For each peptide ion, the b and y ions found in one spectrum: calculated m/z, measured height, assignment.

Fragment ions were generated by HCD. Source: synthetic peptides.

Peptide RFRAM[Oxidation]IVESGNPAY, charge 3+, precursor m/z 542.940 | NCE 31
182.081 ... 11 <y1>, 253.118 ... 2 <y2>, 350.171 ... 5 <y3>
396.221 ... 1 <b6^2+>, 445.755 ... 1 <b7^2+>, 510.276 ... 4 <b8^2+>
553.792 ... 2 <b9^2+>, 582.303 ... 11 <b10^2+>, 639.325 ... 100 <b11^2+>
687.851 ... 1 <b12^2+>, 723.370 ... 6 <b13^2+>

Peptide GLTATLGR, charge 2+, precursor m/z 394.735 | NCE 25
171.113 ... 33 <b2>, 175.119 ... 29 <y1>, 232.140 ... 20 <y2>
272.160 ... 14 <b3>, 309.682 ... 4 <y6^2+>, 343.198 ... 3 <b4>
345.224 ... 43 <y3>, 446.272 ... 75 <y4>, 517.309 ... 45 <y5>
618.357 ... 100 <y6>

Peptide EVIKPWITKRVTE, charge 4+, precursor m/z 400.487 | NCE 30
148.060 ... 7 <y1>, 229.118 ... 1 <b2>, 249.108 ... 2 <y2>
316.690 ... 1 <y5^2+>, 367.214 ... 4 <y6^2+>, 377.217 ... 7 <y9^3+>
377.218 ... 7 <b6^2+>, 419.915 ... 12 <y10^3+>, 423.756 ... 5 <y7^2+>
457.610 ... 7 <y11^3+>, 504.278 ... 4 <y4>, 516.795 ... 13 <y8^2+>
565.322 ... 100 <y9^2+>, 629.369 ... 13 <y10^2+>, 632.373 ... 5 <y5>
685.911 ... 1 <y11^2+>, 733.420 ... 19 <y6>, 846.504 ... 19 <y7>
1032.584 ... 5 <y8>, 1129.636 ... 2 <y9>

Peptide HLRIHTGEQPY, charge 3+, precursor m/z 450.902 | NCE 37
182.081 ... 20 <y1>, 251.150 ... 22 <b2>, 279.134 ... 100 <y2>
329.201 ... 32 <b5^2+>, 379.725 ... 17 <b6^2+>, 407.251 ... 20 <b3>
408.235 ... 56 <b7^2+>, 472.757 ... 71 <b8^2+>, 520.335 ... 9 <b4>
536.786 ... 22 <b9^2+>, 657.394 ... 30 <b5>, 758.442 ... 2 <b6>
815.464 ... 5 <b7>, 944.506 ... 20 <b8>

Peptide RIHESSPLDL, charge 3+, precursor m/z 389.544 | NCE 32
132.102 ... 100 <y1>, 204.129 ... 11 <b3^2+>, 247.129 ... 38 <y2>
268.651 ... 41 <b4^2+>, 270.192 ... 10 <b2>, 312.167 ... 46 <b5^2+>
355.683 ... 64 <b6^2+>, 404.209 ... 18 <b7^2+>, 407.251 ... 52 <b3>
536.294 ... 32 <b4>, 623.326 ... 14 <b5>, 710.358 ... 97 <b6>

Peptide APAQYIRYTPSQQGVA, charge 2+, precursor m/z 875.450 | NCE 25
169.097 ... 8 <b2>, 189.123 ... 4 <y2>, 240.134 ... 7 <b3>
246.145 ... 2 <y3>, 368.193 ... 16 <b4>, 374.203 ... 15 <y4>
502.262 ... 5 <y5>, 531.256 ... 9 <b5>, 532.780 ... 2 <b9^2+>
581.306 ... 1 <b10^2+>, 589.294 ... 2 <y6>, 624.822 ... 2 <b11^2+>
644.340 ... 9 <b6>, 686.347 ... 66 <y7>, 688.852 ... 14 <b12^2+>
752.881 ... 47 <b13^2+>, 755.886 ... 1 <y13^2+>, 781.392 ... 100 <b14^2+>
787.394 ... 8 <y8>, 791.405 ... 1 <y14^2+>, 800.441 ... 9 <b7>
830.926 ... 63 <b15^2+>, 839.931 ... 5 <y15^2+>, 950.458 ... 2 <y9>
963.505 ... 10 <b8>, 1064.552 ... 84 <b9>, 1106.559 ... 10 <y10>
1161.605 ... 1 <b10>, 1219.643 ... 7 <y11>, 1248.637 ... 9 <b11>
1376.696 ... 19 <b12>, 1382.706 ... 7 <y12>, 1504.754 ... 3 <b13>
1510.765 ... 2 <y13>, 1561.776 ... 3 <b14>, 1581.802 ... 3 <y14>

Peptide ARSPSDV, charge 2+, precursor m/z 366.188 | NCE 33
118.086 ... 95 <y1>, 228.146 ... 44 <b2>, 233.113 ... 11 <y2>
315.178 ... 62 <b3>, 499.262 ... 23 <b5>, 614.289 ... 100 <b6>

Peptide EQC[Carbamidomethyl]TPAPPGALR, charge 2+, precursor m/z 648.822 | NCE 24
175.119 ... 2 <y1>, 258.108 ... 10 <b2>, 288.203 ... 1 <y2>
305.687 ... 3 <y6^2+>, 389.732 ... 10 <y8^2+>, 418.139 ... 7 <b3>
440.256 ... 1 <y9^2+>, 513.314 ... 4 <y5>, 519.187 ... 7 <b4>
520.271 ... 4 <y10^2+>, 610.367 ... 46 <y6>, 681.404 ... 4 <y7>
687.277 ... 4 <b6>, 778.457 ... 100 <y8>, 879.505 ... 16 <y9>
1039.535 ... 16 <y10>

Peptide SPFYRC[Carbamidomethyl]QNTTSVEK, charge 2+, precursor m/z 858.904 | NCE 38
147.113 ... 100 <y1>, 185.092 ... 75 <b2>, 276.155 ... 96 <y2>
332.160 ... 58 <b3>, 375.224 ... 57 <y3>, 462.256 ... 34 <y4>
527.232 ... 38 <b8^2+>, 577.756 ... 49 <b9^2+>, 628.280 ... 26 <b10^2+>
651.325 ... 37 <b5>, 664.351 ... 21 <y6>, 811.356 ... 23 <b6>
815.388 ... 24 <y13^2+>, 939.414 ... 46 <b7>, 1053.457 ... 91 <b8>
1154.505 ... 27 <b9>, 1255.552 ... 26 <b10>, 1342.584 ... 40 <b11>
1532.716 ... 25 <y12>, 1570.695 ... 23 <b13>